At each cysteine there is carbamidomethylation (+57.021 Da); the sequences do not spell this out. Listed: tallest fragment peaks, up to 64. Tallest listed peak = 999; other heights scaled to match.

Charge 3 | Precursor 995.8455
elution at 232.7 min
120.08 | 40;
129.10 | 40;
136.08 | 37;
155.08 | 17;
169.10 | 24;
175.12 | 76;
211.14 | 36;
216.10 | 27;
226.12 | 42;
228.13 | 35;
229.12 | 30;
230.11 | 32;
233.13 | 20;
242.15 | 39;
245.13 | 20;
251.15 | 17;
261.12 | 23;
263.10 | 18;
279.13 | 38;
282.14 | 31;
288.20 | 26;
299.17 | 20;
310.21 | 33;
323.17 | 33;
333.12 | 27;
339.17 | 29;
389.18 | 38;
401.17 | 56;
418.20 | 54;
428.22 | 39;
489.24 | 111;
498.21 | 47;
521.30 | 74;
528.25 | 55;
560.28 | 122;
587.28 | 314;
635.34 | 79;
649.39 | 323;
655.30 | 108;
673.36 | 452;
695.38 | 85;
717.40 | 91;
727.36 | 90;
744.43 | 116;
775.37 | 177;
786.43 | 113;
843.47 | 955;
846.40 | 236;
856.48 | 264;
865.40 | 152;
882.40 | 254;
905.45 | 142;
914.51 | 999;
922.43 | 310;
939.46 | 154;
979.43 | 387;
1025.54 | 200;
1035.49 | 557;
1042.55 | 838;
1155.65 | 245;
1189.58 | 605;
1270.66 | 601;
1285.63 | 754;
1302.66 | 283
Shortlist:
1. TNANAIHCPPLLQGDIDLQAGILAAQDR, secure
Modifications: only the fixed ones
Elemental formula: C127H209N39O42S
Monoisotopic mass: 2984.5138 Da
Share of listed intensity explained: 59%
Bonds covered: 15 of 27
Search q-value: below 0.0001
Protein match: PCI domain-containing protein (BN1205_068740, B9PN16)
Position in protein: 234-261
Measured neutral mass: 2984.515 Da
Stretches of unproven order: T1-N2, A3-N4, A5-C8, P10-L11, Q13-D17, G21-I22, Q26-D27
Peak assignments: 175.12 y1, 211.14 internal PL, 216.10 b2, 229.12 internal DI, 242.15 internal LQ, 245.13 y4(2+), 251.15 internal IH, 299.17 internal NAI, 401.17 b4, 418.20 y3, 428.22 internal DLQA, 489.24 y4, 560.28 y5, 673.36 y6, 843.47 y8, 882.40 b8, 914.51 y9, 979.43 b9, 1025.54 y10-NH3, 1042.55 y10, 1155.65 y11, 1189.58 b11, 1285.63 b12-NH3, 1302.66 b12

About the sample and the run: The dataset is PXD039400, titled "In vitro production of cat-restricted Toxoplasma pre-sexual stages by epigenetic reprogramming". Organisms in this study: Homo sapiens and Toxoplasma gondii RH. Experimental condition: strain: RH AP2XII-1 mAID / AP2XI-2 mAID; material: infected human foreskin fibroblast cells; genotype: AP2XII-1 and AP2XI-2 conditional double knockdown (auxin-inducible degron); treatment: indole-3-acetic acid (AP2 depletion); time: 48 h; medium: DMEM with 10% fetal bovine serum. Peptides were generated by digestion with trypsin. MS used: Q Exactive HF.